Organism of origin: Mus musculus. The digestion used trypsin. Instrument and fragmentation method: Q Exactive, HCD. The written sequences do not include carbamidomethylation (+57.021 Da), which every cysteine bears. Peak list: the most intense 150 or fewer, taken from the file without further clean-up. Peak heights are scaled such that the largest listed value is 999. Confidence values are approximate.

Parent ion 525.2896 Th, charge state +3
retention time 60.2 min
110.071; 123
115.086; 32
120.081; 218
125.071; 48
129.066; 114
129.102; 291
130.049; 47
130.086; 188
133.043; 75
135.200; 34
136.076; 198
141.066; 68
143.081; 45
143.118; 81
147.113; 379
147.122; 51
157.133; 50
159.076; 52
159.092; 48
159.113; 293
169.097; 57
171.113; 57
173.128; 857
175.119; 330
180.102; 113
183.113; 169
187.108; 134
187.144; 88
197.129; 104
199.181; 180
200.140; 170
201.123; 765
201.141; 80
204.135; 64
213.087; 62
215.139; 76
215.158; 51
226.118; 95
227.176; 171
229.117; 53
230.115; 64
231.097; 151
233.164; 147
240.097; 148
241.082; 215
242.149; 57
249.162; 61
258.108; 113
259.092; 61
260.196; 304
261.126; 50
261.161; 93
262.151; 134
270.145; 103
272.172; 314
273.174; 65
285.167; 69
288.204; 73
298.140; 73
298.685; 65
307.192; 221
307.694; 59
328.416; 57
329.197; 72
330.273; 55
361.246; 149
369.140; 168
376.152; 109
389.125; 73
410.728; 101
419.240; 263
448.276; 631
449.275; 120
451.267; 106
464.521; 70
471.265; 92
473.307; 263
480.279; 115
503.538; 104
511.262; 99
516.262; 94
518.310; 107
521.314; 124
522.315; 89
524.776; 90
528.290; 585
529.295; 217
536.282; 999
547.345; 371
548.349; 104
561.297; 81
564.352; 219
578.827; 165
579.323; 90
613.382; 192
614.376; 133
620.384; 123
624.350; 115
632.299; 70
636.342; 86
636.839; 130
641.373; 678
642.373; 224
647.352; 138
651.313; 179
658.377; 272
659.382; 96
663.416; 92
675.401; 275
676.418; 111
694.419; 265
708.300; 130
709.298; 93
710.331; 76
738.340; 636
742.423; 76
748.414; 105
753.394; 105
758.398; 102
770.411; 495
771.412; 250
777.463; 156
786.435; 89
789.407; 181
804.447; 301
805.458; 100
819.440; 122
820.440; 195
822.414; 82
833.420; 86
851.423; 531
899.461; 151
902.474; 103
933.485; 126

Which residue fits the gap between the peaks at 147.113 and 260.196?
The gap is 113.083, which matches leucine or isoleucine (L/I), residue mass 113.084.

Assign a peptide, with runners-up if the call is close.
QRVSGLEEQVSTLK
Estimated confidence: very strong
Close rivals: none in contention

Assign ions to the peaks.
  129.102 y1-H2O
  130.086 y1-NH3
  147.113 y1
  260.196 y2
  285.167 b2
  329.197 y6-H2O 2+
  361.246 y3
  448.276 y4
  449.275 y4 iso1
  471.265 b4
  511.262 b5-NH3
  528.290 b5
  529.295 b5 iso1
  547.345 y5
  548.349 y5 iso1
  613.382 a6
  624.350 b6-NH3
  636.342 y12-H2O 2+
  636.839 y12-NH3 2+
  641.373 b6
  642.373 b6 iso1
  658.377 y6-NH3
  659.382 y6-NH3 iso1
  675.401 y6
  742.423 a7
  753.394 b7-NH3
  770.411 b7
  771.412 b7 iso1
  786.435 y7-H2O
  804.447 y7
  899.461 b8
  933.485 y8
Likely also present: CNNVLYIR [z=2] - y1 175.119, y2 288.204, b3 389.125, y3 451.267, y4 564.352, y5 663.416, y6 777.463